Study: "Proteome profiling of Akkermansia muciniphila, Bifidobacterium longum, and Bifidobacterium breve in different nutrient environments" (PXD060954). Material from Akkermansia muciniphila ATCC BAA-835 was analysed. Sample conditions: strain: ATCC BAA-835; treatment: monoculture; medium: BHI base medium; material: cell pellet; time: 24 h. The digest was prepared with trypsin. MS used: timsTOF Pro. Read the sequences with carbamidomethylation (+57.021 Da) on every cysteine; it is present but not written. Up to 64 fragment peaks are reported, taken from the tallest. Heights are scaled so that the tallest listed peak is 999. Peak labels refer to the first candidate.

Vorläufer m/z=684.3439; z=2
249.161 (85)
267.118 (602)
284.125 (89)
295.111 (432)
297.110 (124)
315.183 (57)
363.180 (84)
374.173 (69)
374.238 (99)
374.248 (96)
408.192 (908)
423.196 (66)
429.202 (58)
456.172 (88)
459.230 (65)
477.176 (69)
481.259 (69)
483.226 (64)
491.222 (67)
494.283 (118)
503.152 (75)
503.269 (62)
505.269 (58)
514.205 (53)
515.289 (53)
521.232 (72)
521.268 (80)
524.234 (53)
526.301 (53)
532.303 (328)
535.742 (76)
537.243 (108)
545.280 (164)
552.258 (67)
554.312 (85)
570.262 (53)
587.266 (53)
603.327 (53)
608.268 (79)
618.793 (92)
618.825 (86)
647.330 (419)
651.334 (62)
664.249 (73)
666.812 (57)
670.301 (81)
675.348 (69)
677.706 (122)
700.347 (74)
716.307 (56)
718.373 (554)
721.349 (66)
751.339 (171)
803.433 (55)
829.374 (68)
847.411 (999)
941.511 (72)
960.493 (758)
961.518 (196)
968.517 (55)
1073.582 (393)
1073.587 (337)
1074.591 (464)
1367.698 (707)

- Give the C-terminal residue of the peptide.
  Lysine, K.

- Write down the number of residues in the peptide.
  Residue count: 12.

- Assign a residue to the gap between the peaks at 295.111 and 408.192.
  A gap of 113.081 fits leucine or isoleucine (L/I), residue mass 113.084.

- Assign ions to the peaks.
  374.238,y3 +LNK
532.303,y5 +GT
647.330,y6 +D
718.373,y7 +A
847.411,y8 +E
960.493,y9 +L
1073.582,y10 +L
618.825,y11^2+ +Y
295.111,b2 +MY
408.192,b3 +L
721.349,b6 +LEA
515.289,y5-NH3
503.269,b4-H2O
267.118,a2
675.348,prec-H2O^2+
1074.591,y10 M+1

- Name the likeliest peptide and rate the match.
  MYLLEADGTLNK [firm]

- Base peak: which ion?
  The signal at m/z 847.411 corresponds to y8, namely the last 8 residues (EADGTLNK), charge 1+.

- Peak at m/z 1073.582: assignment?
  The annotation at m/z 1073.582 is y10, which stands for the last 10 residues (LLEADGTLNK), charge 1+.